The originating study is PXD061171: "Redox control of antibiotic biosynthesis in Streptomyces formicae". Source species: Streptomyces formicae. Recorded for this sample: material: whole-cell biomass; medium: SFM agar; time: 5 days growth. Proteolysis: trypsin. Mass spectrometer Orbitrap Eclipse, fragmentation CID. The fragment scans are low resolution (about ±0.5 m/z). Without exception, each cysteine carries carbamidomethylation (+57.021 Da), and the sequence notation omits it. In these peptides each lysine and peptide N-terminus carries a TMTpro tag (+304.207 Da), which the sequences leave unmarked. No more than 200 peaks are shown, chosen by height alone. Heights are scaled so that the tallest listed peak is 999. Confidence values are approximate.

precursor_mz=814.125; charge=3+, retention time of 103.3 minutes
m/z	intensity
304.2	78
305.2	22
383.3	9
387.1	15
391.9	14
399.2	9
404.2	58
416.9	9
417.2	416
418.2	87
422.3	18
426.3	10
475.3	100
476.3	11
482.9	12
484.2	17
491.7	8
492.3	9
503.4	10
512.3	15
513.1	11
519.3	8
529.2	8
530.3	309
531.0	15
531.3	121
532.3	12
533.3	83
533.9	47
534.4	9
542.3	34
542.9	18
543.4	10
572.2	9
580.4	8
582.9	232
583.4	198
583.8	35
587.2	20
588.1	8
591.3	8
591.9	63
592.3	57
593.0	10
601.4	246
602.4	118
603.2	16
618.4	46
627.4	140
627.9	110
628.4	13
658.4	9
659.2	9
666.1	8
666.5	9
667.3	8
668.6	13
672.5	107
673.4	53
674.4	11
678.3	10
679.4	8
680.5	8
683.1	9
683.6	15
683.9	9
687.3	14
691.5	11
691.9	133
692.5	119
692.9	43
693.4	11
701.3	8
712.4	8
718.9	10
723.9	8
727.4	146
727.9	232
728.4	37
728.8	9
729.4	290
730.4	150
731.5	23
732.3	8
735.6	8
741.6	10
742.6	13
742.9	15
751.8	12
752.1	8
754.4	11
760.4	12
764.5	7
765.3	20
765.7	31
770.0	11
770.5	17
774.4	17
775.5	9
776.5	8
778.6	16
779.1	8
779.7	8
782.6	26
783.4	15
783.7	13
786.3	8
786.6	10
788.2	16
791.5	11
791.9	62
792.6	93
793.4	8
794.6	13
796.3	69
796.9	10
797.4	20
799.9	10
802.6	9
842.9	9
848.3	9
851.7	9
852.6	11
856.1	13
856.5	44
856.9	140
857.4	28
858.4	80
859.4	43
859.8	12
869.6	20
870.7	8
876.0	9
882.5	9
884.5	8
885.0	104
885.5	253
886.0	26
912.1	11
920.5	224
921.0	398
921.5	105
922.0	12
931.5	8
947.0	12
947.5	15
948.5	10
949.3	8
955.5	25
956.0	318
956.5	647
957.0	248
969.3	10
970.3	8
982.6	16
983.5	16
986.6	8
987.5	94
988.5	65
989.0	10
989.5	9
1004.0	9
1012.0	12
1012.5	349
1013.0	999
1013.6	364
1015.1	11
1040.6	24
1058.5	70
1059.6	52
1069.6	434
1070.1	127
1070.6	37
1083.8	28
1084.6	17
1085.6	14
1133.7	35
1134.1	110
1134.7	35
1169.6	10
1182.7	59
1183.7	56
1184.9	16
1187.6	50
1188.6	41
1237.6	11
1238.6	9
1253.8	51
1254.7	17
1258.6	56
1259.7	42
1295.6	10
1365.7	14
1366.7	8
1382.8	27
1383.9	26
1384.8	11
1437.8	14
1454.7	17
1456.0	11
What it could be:
1) VAPPLSLTVAEAEEGAAILER [99%]
Molecular formula: C102[13C]7H183N25[15N]2O35 | Explained intensity: 56% | Backbone bonds with an ion: 16 of 20 | Source protein: alanine--glyoxylate transaminase (KY5_6702, A0A291QIU6) | Observed mass: 2439.353 Da
Interpreted peaks:
| m/z | ion |
|---|---|
| 1013.0 | b(18)^2 |
| 956.5 | b(17)^2 |
| 1069.6 | b(19)^2 |
| 417.2 | y(3) |
| 921.0 | b(16)^2 |
| 530.3 | y(4) |
| 729.4 | y(7) |
| 601.4 | y(5) |
| 727.9 | b(12)^2 |
| 583.4 | y(5)-18 |
| 730.4 | y(7) M+1 |
| 627.4 | b(10)^2 |
| 856.9 | b(14)^2 |
| 691.9 | b(11)^2 |
| 602.4 | y(5) M+1 |
| 672.5 | y(6) |
| 885.0 | b(15)^2 |
| 475.3 | b(2) |
| 987.5 | y(9) |
| 418.2 | y(3) M+1 |
| 858.4 | y(8) |
| 304.2 | y(2) |
| 1058.5 | y(10) |
| 988.5 | y(9) M+1 |
| 791.9 | b(13)^2 |
| 1182.7 | b(9) |
| 404.2 | b(1) |
| 1258.6 | y(12) |
| 673.4 | y(6) M+1 |
| 1059.6 | y(10) M+1 |
| 1253.8 | b(10) |
| 1187.6 | y(11) |
| 618.4 | b(10)-18^2 |
| 859.4 | y(8) M+1 |
| 1259.7 | y(12) M+1 |
| 1188.6 | y(11) M+1 |
| 1133.7 | b(20)^2 |
| 1083.8 | b(8) |
| 1382.8 | b(11) |
| 1383.9 | b(11) M+1 |
| 782.6 | b(5) |
| 1040.6 | y(10)-18 |
| 1254.7 | b(10) M+1 |
| 1084.6 | b(8) M+1 |
| 783.4 | b(5) M+1 |
| 476.3 | b(2) M+1 |